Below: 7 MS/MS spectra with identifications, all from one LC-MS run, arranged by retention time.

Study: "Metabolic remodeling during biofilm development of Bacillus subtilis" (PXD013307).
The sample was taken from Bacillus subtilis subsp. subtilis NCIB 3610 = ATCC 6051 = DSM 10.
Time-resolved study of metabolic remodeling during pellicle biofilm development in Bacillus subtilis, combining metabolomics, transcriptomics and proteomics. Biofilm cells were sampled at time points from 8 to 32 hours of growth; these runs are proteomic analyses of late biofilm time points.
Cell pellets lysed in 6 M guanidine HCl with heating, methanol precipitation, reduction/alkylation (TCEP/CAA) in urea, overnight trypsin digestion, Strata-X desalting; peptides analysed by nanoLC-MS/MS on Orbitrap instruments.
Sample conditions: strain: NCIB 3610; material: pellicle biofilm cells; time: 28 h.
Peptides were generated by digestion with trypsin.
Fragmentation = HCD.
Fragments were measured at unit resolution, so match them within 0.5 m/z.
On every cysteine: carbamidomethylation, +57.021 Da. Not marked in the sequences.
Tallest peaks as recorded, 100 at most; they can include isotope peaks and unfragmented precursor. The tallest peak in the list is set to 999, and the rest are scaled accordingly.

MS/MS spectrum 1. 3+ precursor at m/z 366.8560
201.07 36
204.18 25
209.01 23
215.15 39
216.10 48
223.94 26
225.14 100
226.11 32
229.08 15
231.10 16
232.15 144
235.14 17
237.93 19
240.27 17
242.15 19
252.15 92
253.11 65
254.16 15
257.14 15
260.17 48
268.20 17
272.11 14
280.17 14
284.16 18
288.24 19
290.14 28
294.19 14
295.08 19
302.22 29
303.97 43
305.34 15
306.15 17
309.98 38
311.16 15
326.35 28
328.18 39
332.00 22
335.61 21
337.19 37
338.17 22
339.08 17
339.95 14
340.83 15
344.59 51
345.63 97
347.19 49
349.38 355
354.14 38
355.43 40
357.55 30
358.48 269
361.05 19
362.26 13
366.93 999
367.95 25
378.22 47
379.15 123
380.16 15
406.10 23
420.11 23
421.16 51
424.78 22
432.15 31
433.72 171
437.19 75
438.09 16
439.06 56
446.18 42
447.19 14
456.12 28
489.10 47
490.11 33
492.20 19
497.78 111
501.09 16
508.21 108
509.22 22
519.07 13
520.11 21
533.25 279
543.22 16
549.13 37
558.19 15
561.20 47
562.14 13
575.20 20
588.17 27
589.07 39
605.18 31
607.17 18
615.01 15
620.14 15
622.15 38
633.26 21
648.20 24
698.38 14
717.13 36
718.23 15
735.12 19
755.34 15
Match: SQQGHDVSLK - 0.99
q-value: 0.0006 | Taxon: Bacillus subtilis | Stretches of unproven order: S1-Q2, L9-K10
Ion assignments: 260.17 -> y2; 347.19 -> y3; 446.18 -> y4; 561.20 -> y5; 698.38 -> y6; 349.38 -> y6^2; 755.34 -> y7; 378.22 -> y7^2; 216.10 -> b2; 433.72 -> y8-NH3^2 or y8-H2O^2; 447.19 -> y4 iso1; 562.14 -> y5 iso1

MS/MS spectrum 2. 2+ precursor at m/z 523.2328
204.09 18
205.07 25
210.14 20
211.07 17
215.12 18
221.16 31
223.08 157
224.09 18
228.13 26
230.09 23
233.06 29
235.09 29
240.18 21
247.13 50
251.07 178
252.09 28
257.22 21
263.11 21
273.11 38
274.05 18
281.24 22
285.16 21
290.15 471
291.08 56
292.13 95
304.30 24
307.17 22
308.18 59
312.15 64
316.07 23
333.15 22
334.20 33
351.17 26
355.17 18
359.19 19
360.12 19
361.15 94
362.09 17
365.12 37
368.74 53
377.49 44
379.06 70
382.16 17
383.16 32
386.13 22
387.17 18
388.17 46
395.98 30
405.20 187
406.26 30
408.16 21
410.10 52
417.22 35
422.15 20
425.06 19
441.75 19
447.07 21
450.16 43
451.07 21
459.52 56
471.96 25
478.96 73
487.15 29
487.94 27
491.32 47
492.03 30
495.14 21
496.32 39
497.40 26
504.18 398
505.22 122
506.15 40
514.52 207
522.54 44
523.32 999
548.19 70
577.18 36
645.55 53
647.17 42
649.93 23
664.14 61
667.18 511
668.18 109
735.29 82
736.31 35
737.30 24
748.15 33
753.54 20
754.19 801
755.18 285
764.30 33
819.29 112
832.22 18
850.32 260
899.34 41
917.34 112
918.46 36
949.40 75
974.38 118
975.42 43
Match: AGYSYVDDR - 0.99
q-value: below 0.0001 | Taxon: Bacillus subtilis | Stretches of unproven order: D8-R9
Ion assignments: 290.15 -> y2; 405.20 -> y3; 504.18 -> y4; 667.18 -> y5; 754.19 -> y6; 917.34 -> y7; 974.38 -> y8; 292.13 -> b3; 379.06 -> b4; 899.34 -> y7-H2O; 478.96 -> y8-H2O^2; 361.15 -> b4-H2O; 514.52 -> p-H2O^2; 362.09 -> b4-H2O iso1; 406.26 -> y3 iso1; 505.22 -> y4 iso1; 668.18 -> y5 iso1; 755.18 -> y6 iso1; 918.46 -> y7 iso1; 975.42 -> y8 iso1

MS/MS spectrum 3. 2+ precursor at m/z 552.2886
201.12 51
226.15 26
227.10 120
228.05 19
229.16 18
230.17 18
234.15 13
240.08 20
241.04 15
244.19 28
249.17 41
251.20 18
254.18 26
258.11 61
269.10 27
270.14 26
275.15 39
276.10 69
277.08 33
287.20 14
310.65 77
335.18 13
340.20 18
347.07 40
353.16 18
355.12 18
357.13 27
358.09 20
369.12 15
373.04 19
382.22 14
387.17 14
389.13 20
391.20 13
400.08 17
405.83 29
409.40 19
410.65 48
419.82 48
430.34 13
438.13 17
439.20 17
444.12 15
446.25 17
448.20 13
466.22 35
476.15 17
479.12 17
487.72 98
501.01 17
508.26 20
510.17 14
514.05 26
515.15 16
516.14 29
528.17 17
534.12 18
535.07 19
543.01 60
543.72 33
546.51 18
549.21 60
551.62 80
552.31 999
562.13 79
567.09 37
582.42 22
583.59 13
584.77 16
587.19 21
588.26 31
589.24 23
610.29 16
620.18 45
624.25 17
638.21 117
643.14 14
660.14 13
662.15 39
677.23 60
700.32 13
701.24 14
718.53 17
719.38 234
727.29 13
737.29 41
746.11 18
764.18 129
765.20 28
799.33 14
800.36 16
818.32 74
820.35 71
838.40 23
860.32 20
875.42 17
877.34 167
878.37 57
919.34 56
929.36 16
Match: LILSDGNSER - 0.99
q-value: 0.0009 | Taxon: Bacillus subtilis | Stretches of unproven order: G6-N7
Ion assignments: 391.20 -> y3; 562.13 -> y5; 677.23 -> y6; 764.18 -> y7; 877.34 -> y8; 227.10 -> b2; 340.20 -> b3; 800.36 -> b8; 929.36 -> b9; 860.32 -> y8-NH3; 765.20 -> y7 iso1; 878.37 -> y8 iso1

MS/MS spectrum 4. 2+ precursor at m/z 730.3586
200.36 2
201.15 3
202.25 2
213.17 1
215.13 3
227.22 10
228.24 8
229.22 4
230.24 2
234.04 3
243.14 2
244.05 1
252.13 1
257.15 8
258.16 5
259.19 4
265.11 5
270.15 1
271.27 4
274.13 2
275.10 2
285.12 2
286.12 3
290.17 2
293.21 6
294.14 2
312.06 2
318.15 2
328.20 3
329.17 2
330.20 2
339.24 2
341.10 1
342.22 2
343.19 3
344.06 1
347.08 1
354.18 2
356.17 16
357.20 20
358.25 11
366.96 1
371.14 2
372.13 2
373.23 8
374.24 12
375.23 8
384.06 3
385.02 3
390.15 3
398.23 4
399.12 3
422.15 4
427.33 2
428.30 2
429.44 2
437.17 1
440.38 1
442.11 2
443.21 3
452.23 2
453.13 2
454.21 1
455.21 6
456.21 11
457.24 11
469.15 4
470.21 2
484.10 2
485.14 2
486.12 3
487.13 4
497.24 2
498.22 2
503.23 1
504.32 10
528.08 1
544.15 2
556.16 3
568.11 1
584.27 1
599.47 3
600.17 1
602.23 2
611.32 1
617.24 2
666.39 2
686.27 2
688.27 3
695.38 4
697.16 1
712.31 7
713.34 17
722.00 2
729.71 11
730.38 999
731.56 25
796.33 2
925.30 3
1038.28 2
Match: YEEIEVEIHNGK - 0.90
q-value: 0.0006 | Taxon: Bacillus subtilis | Stretches of unproven order: Y1-E2, V6-I8, N10-K12
Ion assignments: 318.15 -> y3; 455.21 -> y4; 796.33 -> y7; 925.30 -> y8; 584.27 -> y10^2; 293.21 -> b2; 422.15 -> b3; 437.17 -> y4-H2O; 265.11 -> a2

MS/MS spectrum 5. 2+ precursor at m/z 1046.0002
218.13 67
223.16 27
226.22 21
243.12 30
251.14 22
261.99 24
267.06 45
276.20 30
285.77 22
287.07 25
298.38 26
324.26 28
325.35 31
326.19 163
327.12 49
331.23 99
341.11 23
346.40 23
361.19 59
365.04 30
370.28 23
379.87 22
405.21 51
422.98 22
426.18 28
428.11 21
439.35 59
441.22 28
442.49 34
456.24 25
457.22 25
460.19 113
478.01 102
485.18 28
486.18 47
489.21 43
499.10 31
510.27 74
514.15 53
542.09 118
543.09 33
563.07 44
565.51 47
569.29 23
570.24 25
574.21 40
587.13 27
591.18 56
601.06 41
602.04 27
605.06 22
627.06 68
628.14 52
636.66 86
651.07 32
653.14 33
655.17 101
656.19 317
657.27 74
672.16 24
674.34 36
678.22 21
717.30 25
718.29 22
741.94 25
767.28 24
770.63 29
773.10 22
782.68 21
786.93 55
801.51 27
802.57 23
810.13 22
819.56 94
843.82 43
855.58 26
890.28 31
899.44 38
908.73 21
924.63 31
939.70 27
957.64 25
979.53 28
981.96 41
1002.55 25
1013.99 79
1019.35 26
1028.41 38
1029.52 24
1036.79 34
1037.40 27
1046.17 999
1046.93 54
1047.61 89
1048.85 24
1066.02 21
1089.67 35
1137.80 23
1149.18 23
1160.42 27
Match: M(ox)QEHISEMQAAYPVEIAK - 0.99
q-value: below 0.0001 | Taxon: Bacillus subtilis | Stretches of unproven order: M1-Q2, S6-M8, Q9-A10, P13-V14, A17-K18
Ion assignments: 218.13 -> y2; 331.23 -> y3; 460.19 -> y4; 656.19 -> y6; 819.56 -> y7; 890.28 -> y8; 1089.67 -> y10; 276.20 -> b2; 405.21 -> b3; 542.09 -> b4; 655.17 -> b5; 1002.55 -> b8; 514.15 -> a4; 543.09 -> b4 iso1; 657.27 -> y6 iso1

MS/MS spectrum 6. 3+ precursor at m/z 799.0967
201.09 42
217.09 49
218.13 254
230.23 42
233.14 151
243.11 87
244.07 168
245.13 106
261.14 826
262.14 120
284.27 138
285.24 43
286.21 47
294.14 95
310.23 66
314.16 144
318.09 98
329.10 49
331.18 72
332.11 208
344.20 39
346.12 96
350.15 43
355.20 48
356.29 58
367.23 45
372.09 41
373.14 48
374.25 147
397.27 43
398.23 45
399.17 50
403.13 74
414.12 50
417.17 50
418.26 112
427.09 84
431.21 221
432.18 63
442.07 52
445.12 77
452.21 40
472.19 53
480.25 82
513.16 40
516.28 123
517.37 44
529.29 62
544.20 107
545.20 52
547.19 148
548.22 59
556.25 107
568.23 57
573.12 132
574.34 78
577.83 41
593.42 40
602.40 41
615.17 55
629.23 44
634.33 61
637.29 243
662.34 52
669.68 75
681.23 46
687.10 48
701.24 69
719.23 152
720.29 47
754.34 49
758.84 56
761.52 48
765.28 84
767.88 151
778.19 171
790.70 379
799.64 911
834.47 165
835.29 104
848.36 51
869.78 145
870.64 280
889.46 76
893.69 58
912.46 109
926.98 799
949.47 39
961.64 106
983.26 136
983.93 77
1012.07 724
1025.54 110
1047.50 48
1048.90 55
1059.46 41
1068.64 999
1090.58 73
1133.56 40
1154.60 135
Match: LM(ox)LGILAGRPFYSAVAGDESIAK - 0.99
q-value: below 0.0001 | Taxon: Bacillus subtilis | Stretches of unproven order: L1-M2, G8-F11, S13-A14, A22-K23
Ion assignments: 218.13 -> y2; 331.18 -> y3; 418.26 -> y4; 547.19 -> y5; 662.34 -> y6; 719.23 -> y7; 790.70 -> y8; 889.46 -> y9; 1047.50 -> y11; 834.47 -> y16^2; 869.78 -> y17^2; 983.26 -> y19^2; 261.14 -> b2; 374.25 -> b3; 431.21 -> b4; 544.20 -> b5; 593.42 -> b11^2; 314.16 -> y3-NH3; 529.29 -> y5-H2O; 243.11 -> b2-H2O; 233.14 -> a2; 346.12 -> a3; 432.18 -> b4 iso1; 548.22 -> y5 iso1; 720.29 -> y7 iso1

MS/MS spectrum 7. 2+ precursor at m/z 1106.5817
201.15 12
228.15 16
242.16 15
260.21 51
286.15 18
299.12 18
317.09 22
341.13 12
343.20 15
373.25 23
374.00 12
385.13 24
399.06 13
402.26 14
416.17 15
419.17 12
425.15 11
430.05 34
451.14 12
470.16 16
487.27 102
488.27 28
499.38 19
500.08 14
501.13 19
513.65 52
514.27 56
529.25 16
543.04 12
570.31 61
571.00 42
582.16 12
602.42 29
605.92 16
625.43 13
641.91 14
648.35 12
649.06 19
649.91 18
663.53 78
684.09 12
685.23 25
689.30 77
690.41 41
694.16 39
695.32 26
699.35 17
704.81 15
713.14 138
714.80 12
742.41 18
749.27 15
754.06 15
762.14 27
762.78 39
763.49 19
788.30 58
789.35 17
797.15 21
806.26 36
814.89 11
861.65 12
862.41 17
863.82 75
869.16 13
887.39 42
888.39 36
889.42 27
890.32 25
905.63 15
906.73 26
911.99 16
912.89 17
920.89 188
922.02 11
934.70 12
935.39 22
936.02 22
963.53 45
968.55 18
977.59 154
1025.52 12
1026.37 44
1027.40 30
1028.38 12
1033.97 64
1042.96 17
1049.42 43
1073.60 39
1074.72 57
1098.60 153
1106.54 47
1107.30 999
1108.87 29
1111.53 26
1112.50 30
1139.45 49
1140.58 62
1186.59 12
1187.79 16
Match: DLDRANGFHLWVVSDNLLK - 0.99
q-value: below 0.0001 | Taxon: Bacillus subtilis | Stretches of unproven order: D1-R4, A5-N6, G7-H9, S14-D15, L18-K19
Ion assignments: 260.21 -> y2; 373.25 -> y3; 487.27 -> y4; 689.30 -> y6; 788.30 -> y7; 887.39 -> y8; 1073.60 -> y9; 1186.59 -> y10; 500.08 -> b4; 685.23 -> b6; 1026.37 -> b9; 1139.45 -> b10; 570.31 -> b10^2; 663.53 -> b11^2; 863.82 -> b15^2; 470.16 -> y4-NH3; 201.15 -> a2; 488.27 -> y4 iso1; 690.41 -> y6 iso1; 789.35 -> y7 iso1; 1027.40 -> b9 iso1